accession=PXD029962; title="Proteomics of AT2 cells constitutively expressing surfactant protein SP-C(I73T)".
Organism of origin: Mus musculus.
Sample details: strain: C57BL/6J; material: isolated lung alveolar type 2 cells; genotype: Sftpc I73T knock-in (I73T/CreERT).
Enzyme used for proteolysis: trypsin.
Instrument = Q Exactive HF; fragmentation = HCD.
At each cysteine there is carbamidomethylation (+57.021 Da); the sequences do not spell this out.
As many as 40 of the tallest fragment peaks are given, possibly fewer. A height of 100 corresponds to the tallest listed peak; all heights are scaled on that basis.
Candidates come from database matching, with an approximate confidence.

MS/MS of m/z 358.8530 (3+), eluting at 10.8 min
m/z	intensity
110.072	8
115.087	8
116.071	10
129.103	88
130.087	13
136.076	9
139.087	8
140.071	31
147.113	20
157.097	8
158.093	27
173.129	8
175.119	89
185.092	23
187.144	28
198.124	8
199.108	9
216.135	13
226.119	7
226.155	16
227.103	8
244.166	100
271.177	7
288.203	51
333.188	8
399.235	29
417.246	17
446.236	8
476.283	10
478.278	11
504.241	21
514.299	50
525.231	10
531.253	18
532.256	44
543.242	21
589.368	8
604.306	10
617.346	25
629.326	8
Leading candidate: ETSKDPELR
Estimated probability: 0.99
Modifications: none
Chemical formula: C44H75N13O18
Monoisotopic mass: 1073.5353 Da
Precursor mass error: +1.7 ppm
Intensity explained: 33%
Cleavages seen: 5 of 8
Neutral mass: 1073.537 Da
Residues the ladder does not order: E1-K4
Ions assigned:
110.072	8	?
115.087	8	?
116.071	10	?
129.103	88	?
130.087	13	?
136.076	9	?
139.087	8	?
140.071	31	?
147.113	20	?
157.097	8	?
158.093	27	y1-NH3
173.129	8	?
175.119	89	y1
185.092	23	?
187.144	28	?
198.124	8	?
199.108	9	?
216.135	13	?
226.119	7	?
226.155	16	?
227.103	8	?
244.166	100	?
271.177	7	y2-NH3
288.203	51	y2
333.188	8	?
399.235	29	y3-H2O
417.246	17	y3
446.236	8	?
476.283	10	?
478.278	11	?
504.241	21	?
514.299	50	y4
525.231	10	?
531.253	18	?
532.256	44	?
543.242	21	b5-H2O
589.368	8	?
604.306	10	?
617.346	25	?
629.326	8	y5